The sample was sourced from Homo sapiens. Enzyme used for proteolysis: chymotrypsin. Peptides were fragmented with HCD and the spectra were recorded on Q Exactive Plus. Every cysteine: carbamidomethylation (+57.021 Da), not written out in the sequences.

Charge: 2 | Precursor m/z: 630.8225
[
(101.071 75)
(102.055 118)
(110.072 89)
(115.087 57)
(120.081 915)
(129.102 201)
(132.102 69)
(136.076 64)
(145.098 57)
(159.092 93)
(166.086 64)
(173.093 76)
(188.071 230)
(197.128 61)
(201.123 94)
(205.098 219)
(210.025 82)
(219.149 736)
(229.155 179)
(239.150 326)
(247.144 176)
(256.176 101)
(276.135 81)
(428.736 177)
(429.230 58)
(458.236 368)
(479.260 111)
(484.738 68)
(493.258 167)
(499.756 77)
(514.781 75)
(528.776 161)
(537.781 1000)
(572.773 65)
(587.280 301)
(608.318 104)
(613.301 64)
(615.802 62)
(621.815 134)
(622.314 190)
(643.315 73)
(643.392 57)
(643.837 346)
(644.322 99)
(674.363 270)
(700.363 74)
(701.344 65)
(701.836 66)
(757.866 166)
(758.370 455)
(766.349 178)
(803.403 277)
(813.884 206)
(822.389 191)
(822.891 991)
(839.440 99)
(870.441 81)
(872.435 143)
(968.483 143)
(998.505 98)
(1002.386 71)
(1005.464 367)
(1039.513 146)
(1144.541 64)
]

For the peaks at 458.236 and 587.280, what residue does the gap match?
The gap comes to 129.044. The residue that fits is glutamate (E), residue mass 129.043.

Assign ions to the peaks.
205.098 [y1 +W]; 276.135 [y2 +A]; 674.363 [y5 +LRE]; 803.403 [y6 +E]; 1005.464 [y8 +SD]; 256.176 [b2 +VR]; 458.236 [b4 +SD]; 587.280 [b5 +E]; 700.363 [b6 +L]; 428.736 [b7 2+ +R]; 493.258 [b8 2+ +E]; 528.776 [b9 2+ +A]; 1144.541 [y9-NH3]; 572.773 [y9-NH3 2+]; 239.150 [b2-NH3]; 839.440 [b7-NH3]; 968.483 [b8-NH3]; 1039.513 [b9-NH3]; 621.815 [precursor-H2O 2+]; 102.055 [imm. E]; 159.092 [imm. W]; 622.314 [precursor-H2O 2+ isotope]

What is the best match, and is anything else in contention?
#1 VRSDELREAW (99%)